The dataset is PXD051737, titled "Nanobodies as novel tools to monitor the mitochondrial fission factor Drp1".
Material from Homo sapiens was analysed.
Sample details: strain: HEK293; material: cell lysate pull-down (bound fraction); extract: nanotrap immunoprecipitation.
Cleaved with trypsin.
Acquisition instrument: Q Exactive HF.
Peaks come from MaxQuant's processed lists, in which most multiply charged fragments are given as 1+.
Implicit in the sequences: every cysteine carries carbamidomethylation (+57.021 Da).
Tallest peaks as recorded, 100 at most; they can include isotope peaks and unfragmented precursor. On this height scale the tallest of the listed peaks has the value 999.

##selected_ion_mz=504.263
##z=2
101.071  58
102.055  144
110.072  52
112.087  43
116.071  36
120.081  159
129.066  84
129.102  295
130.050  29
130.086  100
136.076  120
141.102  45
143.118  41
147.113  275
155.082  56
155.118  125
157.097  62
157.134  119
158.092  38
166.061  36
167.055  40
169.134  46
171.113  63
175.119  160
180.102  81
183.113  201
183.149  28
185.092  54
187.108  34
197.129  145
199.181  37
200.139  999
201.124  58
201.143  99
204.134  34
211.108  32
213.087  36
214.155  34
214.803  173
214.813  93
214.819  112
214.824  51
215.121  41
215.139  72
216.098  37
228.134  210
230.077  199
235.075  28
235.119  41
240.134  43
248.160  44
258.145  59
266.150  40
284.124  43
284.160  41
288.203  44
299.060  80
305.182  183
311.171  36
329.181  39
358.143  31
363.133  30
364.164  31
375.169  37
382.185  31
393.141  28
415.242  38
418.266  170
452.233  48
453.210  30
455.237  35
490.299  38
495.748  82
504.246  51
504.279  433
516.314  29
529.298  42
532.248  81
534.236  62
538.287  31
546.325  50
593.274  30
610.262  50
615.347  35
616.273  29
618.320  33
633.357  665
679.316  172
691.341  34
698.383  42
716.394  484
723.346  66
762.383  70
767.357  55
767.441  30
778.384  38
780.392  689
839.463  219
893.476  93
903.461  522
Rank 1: NLM[+15.9949]SQLGTK (high, 99%)
Mods: oxidation on M3; Formula: C41H74N12O15S; Monoisotopic mass: 1006.5117 Da; Explained intensity: 47%; Backbone bonds with an ion: 8 of 8; Source protein: Syntaxin-12 (STX12, Q86Y82); Residues: 45-53; Organism: Homo sapiens; Order taken from the database: none
Identified fragments: {"101.071": "imm. Q", "129.102": "y1-H2O", "130.086": "y1-NH3", "147.113": "y1", "200.139": "a2", "201.124": "y4-NH3++", "201.143": "a2 isotope", "211.108": "b2-NH3", "228.134": "b2", "248.160": "y2", "305.182": "y3", "311.171": "b3-CH4SO", "329.181": "int(SQL)", "358.143": "b3-NH3", "363.133": "int(M[+15.9949]SQ)", "375.169": "b3", "382.185": "y7-NH3++", "418.266": "y4", "495.748": "precursor-NH3++", "529.298": "y5-NH3", "546.325": "y5", "615.347": "y6-H2O", "633.357": "y6", "716.394": "y7-CH4SO", "762.383": "y7-H2O", "780.392": "y7", "893.476": "y8"}